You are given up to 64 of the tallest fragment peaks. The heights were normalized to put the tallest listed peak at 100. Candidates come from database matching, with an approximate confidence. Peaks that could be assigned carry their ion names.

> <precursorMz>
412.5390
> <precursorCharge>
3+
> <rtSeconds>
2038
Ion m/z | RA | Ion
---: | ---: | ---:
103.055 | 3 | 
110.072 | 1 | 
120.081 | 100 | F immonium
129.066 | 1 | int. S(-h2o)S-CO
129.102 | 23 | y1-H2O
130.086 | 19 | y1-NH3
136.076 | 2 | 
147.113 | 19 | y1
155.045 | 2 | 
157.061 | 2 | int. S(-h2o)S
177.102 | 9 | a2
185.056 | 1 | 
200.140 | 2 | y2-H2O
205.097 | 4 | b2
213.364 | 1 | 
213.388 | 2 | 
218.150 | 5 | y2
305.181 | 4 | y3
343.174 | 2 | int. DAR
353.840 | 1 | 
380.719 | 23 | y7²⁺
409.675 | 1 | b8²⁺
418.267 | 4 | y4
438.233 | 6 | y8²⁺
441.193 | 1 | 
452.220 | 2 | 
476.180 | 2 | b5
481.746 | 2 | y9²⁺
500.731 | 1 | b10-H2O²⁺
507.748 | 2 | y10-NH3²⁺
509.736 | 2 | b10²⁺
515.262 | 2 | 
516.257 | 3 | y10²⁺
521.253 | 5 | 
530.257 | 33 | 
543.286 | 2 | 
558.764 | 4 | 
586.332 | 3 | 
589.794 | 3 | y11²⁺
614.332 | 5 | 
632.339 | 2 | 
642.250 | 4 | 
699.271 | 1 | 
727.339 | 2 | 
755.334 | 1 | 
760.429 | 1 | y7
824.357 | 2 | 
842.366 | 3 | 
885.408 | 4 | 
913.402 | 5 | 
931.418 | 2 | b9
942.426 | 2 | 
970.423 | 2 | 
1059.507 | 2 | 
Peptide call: GFS(-h2o)SDARDLSAK (moderate) / GFSS(-h2o)DARDLSAK (very low)
The fragments leave the site open.
Neutral mass: 1234.595 Da

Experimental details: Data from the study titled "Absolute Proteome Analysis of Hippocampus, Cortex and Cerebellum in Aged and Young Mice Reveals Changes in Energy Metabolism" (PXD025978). Species: Mus musculus. The sample: strain: C57BL/10J; extract: SDS lysate, MED FASP LysC and trypsin digest. Peptides were produced with trypsin as the protease. Acquired on Q Exactive HF with HCD.